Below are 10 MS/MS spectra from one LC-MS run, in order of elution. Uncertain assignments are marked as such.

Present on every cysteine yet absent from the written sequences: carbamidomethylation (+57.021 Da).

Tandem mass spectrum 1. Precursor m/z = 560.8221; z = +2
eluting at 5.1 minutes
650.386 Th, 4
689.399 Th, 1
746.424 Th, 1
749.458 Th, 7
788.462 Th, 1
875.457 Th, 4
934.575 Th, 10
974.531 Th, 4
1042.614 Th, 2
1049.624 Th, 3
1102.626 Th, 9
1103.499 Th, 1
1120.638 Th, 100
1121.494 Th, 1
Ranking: {"ADGKVKFEVK": "99%"}
Monoisotopic mass: 1119.6288 Da | Cleavages seen: 6 of 9 | Precursor neutral mass: 1119.630 Da
Ion assignments: {"650.386": "y5", "746.424": "b7", "749.458": "y6", "875.457": "b8", "934.575": "y8", "974.531": "b9", "1120.638": "p"}

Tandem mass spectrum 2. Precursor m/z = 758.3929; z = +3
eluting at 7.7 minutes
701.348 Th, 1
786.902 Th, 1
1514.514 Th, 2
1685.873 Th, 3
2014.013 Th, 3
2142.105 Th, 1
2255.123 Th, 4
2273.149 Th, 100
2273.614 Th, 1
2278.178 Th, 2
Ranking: {"MKNDVISPEFDENGRPLRR": "60%"}
Precursor neutral mass: 2272.157 Da
Ion assignments: {"786.902": "y13(2+)", "1685.873": "y14", "2014.013": "y17", "2142.105": "y18", "2273.149": "p"}

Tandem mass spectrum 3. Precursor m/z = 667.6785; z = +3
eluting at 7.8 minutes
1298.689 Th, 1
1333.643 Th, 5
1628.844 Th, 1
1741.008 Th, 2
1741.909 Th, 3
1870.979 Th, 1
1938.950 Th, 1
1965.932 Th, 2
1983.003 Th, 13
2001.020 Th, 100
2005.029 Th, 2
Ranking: {"MQIDSKPEELDRLDRR": "60%"}
Precursor neutral mass: 2000.014 Da
Ion assignments: {"1298.689": "y10", "1628.844": "y13", "1741.909": "y14", "2001.020": "p"}

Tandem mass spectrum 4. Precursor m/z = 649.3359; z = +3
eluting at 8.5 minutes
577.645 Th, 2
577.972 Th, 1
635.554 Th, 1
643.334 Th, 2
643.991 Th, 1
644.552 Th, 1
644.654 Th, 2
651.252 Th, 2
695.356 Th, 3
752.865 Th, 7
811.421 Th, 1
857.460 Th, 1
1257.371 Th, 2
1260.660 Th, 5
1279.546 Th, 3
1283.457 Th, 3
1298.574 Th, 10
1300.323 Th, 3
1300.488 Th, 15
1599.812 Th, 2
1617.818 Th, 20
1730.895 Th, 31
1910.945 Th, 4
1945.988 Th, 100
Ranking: {"SQILDEAKAEAEQERTK": "90%"}
Monoisotopic mass: 1944.9752 Da | Cleavages seen: 5 of 16 | Precursor neutral mass: 1944.986 Da
Ion assignments: {"643.334": "p-18(3+)", "695.356": "y12(2+)", "752.865": "y13(2+)", "1260.660": "y11", "1599.812": "y14-18", "1617.818": "y14", "1730.895": "y15", "1945.988": "p"}

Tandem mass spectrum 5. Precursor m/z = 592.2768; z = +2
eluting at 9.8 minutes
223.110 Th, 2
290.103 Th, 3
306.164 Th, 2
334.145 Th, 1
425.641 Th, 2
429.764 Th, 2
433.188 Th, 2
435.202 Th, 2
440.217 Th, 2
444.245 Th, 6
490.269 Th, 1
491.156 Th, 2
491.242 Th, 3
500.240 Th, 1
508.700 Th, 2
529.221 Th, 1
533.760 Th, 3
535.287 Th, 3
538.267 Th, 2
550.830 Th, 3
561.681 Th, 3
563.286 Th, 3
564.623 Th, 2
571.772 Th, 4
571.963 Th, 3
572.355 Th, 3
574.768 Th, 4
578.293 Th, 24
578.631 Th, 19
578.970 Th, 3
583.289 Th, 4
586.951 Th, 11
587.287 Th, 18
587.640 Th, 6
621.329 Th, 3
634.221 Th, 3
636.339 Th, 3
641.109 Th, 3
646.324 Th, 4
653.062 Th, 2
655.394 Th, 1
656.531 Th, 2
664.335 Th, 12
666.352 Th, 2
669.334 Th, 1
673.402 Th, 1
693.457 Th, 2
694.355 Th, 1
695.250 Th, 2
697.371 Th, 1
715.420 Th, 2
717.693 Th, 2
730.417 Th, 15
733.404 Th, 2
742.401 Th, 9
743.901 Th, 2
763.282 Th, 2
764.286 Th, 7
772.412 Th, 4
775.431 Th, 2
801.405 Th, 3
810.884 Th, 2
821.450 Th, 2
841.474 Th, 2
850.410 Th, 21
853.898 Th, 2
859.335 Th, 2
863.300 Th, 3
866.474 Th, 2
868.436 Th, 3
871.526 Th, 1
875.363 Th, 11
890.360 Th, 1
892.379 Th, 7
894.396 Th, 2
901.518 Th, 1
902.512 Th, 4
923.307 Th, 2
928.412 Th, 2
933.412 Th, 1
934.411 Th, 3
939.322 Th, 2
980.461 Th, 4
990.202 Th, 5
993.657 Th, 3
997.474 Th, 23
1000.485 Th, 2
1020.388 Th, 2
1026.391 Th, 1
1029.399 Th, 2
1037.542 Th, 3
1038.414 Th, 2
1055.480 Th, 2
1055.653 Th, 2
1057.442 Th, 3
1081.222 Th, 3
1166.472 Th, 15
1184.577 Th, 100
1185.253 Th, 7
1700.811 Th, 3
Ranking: {"DAFWEMKEK": "90%"}
Monoisotopic mass: 1182.5379 Da | Cleavages seen: 4 of 8 | Precursor neutral mass: 1182.539 Da
Ion assignments: {"334.145": "b3", "535.287": "y4", "646.324": "y5-18", "664.335": "y5", "850.410": "y6", "980.461": "y7-17", "997.474": "y7"}

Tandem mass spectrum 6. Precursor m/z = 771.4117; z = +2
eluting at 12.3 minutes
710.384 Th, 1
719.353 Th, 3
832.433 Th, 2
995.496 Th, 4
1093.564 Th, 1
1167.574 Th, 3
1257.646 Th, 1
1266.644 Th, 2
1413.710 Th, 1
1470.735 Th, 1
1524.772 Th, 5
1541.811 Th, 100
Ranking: {"KFVTAYLGDAGMLR": "90%"}
Monoisotopic mass: 1540.8072 Da | Cleavages seen: 6 of 13 | Precursor neutral mass: 1540.809 Da
Ion assignments: {"710.384": "b6", "719.353": "y7", "832.433": "y8", "995.496": "y9", "1167.574": "y11", "1266.644": "y12", "1413.710": "y13", "1541.811": "p"}

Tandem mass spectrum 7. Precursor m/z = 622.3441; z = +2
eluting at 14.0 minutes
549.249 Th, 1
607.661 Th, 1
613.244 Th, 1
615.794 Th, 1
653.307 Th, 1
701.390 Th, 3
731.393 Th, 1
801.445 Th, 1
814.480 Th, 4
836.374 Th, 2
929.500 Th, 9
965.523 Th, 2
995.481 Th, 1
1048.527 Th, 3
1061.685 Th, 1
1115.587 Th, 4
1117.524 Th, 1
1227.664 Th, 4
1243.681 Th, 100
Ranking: {"KWDLGDIIGAR": "90%"}
Monoisotopic mass: 1242.6721 Da | Cleavages seen: 4 of 10 | Precursor neutral mass: 1242.674 Da
Ion assignments: {"701.390": "y7", "814.480": "y8", "929.500": "y9", "1115.587": "y10", "1243.681": "p"}

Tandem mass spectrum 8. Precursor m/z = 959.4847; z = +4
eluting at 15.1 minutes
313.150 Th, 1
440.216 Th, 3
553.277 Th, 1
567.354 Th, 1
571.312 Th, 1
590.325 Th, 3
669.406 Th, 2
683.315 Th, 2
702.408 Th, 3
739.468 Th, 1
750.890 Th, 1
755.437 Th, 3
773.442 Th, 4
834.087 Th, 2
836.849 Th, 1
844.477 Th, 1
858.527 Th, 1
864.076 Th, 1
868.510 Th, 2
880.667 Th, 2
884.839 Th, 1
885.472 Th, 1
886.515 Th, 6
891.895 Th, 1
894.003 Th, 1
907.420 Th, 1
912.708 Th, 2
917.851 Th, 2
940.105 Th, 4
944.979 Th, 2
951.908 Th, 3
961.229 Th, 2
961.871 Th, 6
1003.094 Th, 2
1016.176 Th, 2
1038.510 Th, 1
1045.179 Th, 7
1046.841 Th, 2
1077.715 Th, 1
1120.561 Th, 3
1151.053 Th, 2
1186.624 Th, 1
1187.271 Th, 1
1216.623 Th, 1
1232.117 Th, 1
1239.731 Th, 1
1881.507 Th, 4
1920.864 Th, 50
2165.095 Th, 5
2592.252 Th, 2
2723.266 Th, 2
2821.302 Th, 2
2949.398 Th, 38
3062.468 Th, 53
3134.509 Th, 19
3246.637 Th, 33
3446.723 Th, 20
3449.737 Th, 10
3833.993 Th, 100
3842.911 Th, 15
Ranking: {"TSSLSILAIAGVEPYQEKPGEEYMNEAQLAHFRR": "90%"}
Monoisotopic mass: 3833.9047 Da | Cleavages seen: 9 of 33 | Precursor neutral mass: 3833.910 Da
Ion assignments: {"571.312": "b6-18", "702.408": "b7", "755.437": "b8-18", "773.442": "b8", "858.527": "a9", "868.510": "b9-18", "886.515": "b9", "1038.510": "y17(2+)", "1045.179": "y27(3+)", "1120.561": "y29(3+)", "1187.271": "y31(3+)", "1232.117": "b23(2+)", "2949.398": "y25", "3062.468": "y26", "3246.637": "y28", "3446.723": "y30"}

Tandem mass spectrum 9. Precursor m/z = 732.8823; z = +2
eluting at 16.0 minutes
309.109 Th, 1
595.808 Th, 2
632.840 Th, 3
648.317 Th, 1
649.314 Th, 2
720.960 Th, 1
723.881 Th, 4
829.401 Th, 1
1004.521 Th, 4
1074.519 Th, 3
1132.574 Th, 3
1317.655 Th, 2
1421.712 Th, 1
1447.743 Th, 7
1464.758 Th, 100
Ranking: {"EAFIDKIWEWK": "90%"}
Monoisotopic mass: 1463.7449 Da | Cleavages seen: 4 of 10 | Precursor neutral mass: 1463.750 Da
Ion assignments: {"632.840": "y9(2+)", "648.317": "y4", "723.881": "p-18(2+)", "1004.521": "y7", "1132.574": "b9", "1464.758": "p"}

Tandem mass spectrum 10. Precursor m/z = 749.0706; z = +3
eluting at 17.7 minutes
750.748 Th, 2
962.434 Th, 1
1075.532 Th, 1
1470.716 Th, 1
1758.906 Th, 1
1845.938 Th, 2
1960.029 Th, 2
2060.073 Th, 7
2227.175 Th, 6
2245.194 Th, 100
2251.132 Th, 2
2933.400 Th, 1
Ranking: {"GKTLSETIVQLIEDAENKEK": "90%"}
Monoisotopic mass: 2244.1849 Da | Cleavages seen: 5 of 19 | Precursor neutral mass: 2244.190 Da
Ion assignments: {"962.434": "y8", "1075.532": "y9", "1758.906": "y15", "1845.938": "y16", "2060.073": "y18", "2245.194": "p"}

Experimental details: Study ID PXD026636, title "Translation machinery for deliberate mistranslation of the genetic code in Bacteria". Sample origin: Escherichia coli. Affinity-purified GFP-mCherry from E. coli; reduction, alkylation, trypsin and chymotrypsin digestion; nanoElute nanoLC on 15 cm C18 column, 21 min gradient; timsTOF Pro with trapped ion mobility. Experimental condition: material: affinity-purified GFP-mCherry reporter protein; extract: trypsin and chymotrypsin digest. Proteolytic enzyme: trypsin. Acquisition instrument: timsTOF Pro.